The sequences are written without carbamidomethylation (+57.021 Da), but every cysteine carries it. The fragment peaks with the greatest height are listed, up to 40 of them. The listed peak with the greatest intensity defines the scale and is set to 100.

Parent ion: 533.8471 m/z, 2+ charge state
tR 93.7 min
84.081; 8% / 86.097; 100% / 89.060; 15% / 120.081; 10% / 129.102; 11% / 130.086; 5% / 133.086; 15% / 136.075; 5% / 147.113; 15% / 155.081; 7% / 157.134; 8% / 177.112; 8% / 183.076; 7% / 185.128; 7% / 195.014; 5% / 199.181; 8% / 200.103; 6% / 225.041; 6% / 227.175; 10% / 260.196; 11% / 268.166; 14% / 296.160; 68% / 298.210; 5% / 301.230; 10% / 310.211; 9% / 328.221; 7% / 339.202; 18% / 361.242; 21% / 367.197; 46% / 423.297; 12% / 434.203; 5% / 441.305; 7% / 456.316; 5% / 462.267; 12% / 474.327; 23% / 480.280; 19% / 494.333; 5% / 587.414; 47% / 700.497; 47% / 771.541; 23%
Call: (pyro)-QALALLLTIK (99%)
Mods: cyclisation to pyroglutamate on the N-terminus | Molecular formula: C51H91N11O13 | Calculated mass: 1065.6798 Da | Precursor error: -0.1 ppm | Cleavages seen: 8 of 9 | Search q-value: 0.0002 | Protein: Putative glycosyl hydrolase, family 13 (PBR_0338, D8DXY9) | Location: 477-486 | Taxon: Segatella baroniae | Stretches of unproven order: Q1-A2
Annotation: 84.08 -> immonium K-NH3; 86.10 -> immonium L/I; 129.10 -> y1-H2O; 130.09 -> y1-NH3; 147.11 -> y1; 155.08 -> a2; 157.13 -> AL-CO internal; 183.08 -> b2; 185.13 -> AL internal; 199.18 -> LL-CO internal; 227.18 -> LL internal; 260.20 -> y2; 268.17 -> a3; 296.16 -> b3; 298.21 -> LAL internal; 310.21 -> LLT-H2O internal; 328.22 -> LLT internal; 339.20 -> a4; 361.24 -> y3; 367.20 -> b4; 441.31 -> LLLT internal; 456.32 -> y4-H2O; 462.27 -> b5-H2O; 474.33 -> y4; 480.28 -> b5; 587.41 -> y5; 700.50 -> y6; 771.54 -> y7

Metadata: Sample from Segatella baroniae B14. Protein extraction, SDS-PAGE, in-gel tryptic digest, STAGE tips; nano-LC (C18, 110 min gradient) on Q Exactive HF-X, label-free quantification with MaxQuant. Sample details: strain: B14; material: cells; medium: M2-B. Protease for the digest: trypsin. MS2 fragmentation method: HCD.